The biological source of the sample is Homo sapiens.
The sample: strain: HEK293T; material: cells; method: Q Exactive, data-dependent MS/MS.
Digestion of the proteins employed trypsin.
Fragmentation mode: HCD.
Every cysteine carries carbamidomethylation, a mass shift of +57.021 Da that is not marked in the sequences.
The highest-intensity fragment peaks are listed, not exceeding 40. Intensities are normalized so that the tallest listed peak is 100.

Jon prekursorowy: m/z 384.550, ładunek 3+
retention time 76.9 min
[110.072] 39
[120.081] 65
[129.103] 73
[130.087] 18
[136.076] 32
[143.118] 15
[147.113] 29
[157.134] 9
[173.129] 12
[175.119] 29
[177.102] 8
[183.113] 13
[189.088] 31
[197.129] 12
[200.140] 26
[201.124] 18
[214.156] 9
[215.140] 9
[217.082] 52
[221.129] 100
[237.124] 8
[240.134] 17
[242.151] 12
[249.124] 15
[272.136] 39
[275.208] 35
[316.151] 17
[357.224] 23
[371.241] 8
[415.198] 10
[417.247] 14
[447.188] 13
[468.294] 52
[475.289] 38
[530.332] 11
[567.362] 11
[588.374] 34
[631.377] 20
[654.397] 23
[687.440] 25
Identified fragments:
- 120.081: imm. F
- 129.103: y1-H2O
- 130.087: y1-NH3
- 147.113: y1
- 221.129: a2
- 249.124: b2
- 275.208: y2
- 316.151: int(SEV)
- 447.188: b4-H2O
- 475.289: y4
- 588.374: y5
- 687.440: y6
Candidates, best first:
* TFSEVLAEKK, 99%
Modifications: none | Chemical formula: C52H86N12O17 | Bond coverage: 6 of 9 | Organism: Homo sapiens | Neutral mass: 1150.628 Da